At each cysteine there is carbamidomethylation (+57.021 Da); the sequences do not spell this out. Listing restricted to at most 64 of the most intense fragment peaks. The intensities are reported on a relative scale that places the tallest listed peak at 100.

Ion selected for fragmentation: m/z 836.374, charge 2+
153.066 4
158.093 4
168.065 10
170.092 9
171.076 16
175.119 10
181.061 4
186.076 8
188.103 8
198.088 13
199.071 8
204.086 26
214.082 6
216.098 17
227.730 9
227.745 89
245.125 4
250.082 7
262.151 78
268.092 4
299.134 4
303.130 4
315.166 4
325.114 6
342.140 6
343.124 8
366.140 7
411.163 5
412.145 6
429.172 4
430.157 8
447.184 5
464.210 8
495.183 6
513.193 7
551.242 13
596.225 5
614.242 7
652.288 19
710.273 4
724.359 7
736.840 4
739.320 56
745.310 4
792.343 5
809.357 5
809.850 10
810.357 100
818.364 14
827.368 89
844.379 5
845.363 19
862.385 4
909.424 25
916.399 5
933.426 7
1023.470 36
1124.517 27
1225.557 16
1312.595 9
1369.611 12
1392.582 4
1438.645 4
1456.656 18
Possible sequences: {"QSSGSTTNVASTSSDSR": 0.99}
Elemental formula: C62H106N22O32; Monoisotopic mass: 1670.7343 Da; Explained intensity: 70%; Cleavages seen: 14 of 16; Observed mass: 1670.733 Da
Peaks accounted for:
158.09 y1-NH3
175.12 y1
188.10 a2
198.09 b2-H2O
199.07 b2-NH3
216.10 b2
245.13 y2-NH3
262.15 y2
303.13 b3
315.17 internal TNV
342.14 b4-H2O
343.12 b4-NH3
429.17 b5-H2O
430.16 b5-NH3
447.18 b5
464.21 y4
551.24 y5
652.29 y6
739.32 y7
745.31 b8-H2O
792.34 y8-H2O
810.36 y8
827.37 prec-H2O^2
844.38 b9-H2O
845.36 b9-NH3
862.39 b9
909.42 y9
916.40 b10-NH3
933.43 b10
1023.47 y10
1124.52 y11
1225.56 y12
1312.60 y13
1369.61 y14
1392.58 b15-H2O
1438.65 y15-H2O
1456.66 y15

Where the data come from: Protease: trypsin. Fragmented by HCD.